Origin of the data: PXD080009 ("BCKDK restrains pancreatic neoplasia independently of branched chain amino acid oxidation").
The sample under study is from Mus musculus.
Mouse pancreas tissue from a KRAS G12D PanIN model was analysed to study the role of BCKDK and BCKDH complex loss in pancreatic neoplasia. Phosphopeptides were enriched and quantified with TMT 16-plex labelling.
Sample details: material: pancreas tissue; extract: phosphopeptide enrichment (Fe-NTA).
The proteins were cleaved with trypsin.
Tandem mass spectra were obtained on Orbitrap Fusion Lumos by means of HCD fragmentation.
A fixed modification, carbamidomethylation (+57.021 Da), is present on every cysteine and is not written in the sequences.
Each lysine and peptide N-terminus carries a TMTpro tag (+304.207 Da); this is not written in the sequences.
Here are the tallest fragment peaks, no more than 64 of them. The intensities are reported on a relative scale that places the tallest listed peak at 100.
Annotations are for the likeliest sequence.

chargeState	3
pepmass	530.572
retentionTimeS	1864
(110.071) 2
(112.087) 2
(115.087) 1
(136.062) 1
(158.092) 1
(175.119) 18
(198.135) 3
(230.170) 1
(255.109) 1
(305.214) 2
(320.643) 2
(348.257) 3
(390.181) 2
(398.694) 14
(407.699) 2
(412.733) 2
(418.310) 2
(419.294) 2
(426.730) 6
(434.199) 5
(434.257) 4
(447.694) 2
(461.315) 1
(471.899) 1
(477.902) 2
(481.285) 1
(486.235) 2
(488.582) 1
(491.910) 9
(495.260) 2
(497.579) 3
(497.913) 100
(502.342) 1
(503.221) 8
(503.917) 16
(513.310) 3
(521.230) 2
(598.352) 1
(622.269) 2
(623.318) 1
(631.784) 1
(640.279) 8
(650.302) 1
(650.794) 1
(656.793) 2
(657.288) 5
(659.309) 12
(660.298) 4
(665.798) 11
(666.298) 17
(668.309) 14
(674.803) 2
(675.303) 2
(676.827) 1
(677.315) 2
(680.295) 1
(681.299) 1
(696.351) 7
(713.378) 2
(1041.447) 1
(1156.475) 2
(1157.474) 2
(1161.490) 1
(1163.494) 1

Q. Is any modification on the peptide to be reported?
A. Yes. Modification(s): phosphorylation on S6.

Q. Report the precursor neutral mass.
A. 1588.694 Da, found by subtracting 1.00728 from the m/z and multiplying the difference by 3.

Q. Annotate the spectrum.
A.
110.07 imm. H
112.09 imm. R-NH3
158.09 y1-NH3
175.12 y1
305.21 tag ion
320.64 y6-H3PO4^2+
398.69 y7-H3PO4^2+
426.73 b4^2+
434.20 y4
434.26 b1
495.26 b5^2+
497.91 parent-H3PO4^3+
503.22 y5-H3PO4
640.28 y6-H3PO4
659.31 b9-H3PO4^2+
696.35 b3

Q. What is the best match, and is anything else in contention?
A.
1. EFDRHS[+79.9663]GSDR 95%

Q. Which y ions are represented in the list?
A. y1 and y4.

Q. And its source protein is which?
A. SERPINE1 mRNA-binding protein 1 (Serbp1, Q9CY58), residues 192 to 201.